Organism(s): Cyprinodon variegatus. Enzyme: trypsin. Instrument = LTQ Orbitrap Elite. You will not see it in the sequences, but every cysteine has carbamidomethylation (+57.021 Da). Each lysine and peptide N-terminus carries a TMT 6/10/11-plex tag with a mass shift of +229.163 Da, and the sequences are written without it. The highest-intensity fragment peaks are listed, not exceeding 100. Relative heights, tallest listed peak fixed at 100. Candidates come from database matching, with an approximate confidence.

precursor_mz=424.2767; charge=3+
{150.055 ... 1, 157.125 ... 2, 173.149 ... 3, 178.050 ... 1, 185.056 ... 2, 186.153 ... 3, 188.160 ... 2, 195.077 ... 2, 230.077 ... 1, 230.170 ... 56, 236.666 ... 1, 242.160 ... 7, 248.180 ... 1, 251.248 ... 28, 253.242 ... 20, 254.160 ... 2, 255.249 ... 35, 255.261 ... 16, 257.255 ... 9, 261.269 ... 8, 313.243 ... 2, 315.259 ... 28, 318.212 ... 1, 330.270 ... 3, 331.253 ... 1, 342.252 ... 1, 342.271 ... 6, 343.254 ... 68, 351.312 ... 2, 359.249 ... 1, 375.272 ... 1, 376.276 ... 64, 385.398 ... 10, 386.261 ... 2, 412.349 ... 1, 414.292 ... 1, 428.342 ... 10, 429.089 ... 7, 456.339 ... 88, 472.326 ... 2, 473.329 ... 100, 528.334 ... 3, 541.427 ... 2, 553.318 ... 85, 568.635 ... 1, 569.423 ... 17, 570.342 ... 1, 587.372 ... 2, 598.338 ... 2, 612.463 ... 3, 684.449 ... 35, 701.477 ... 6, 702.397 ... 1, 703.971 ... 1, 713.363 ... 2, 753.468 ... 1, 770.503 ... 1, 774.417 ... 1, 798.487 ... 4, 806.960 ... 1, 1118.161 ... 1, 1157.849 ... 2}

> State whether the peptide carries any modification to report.
Modifications to report: none.

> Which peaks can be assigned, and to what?
376.28 = y1; 473.33 = y2; 587.37 = y3; 702.40 = y4; 343.25 = b1; 456.34 = b2; 569.42 = b3; 684.45 = b4; 798.49 = b5; 359.25 = y1-NH3; 570.34 = y3-NH3; 315.26 = a1; 428.34 = a2; 541.43 = a3; 230.08 = internal DN; 230.17 = tag ion

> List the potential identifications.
{"ILIDNPK": 0.99}

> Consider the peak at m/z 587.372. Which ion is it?
The annotation at m/z 587.372 is y3, which stands for the last 3 residues (NPK), charge 1+.

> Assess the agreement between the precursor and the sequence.
Theoretical m/z = 424.2760, thus error = +1.6 ppm.

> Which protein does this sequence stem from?
N-acetyltaurine hydrolase (A0A3Q2EGX4), residues 337 to 343.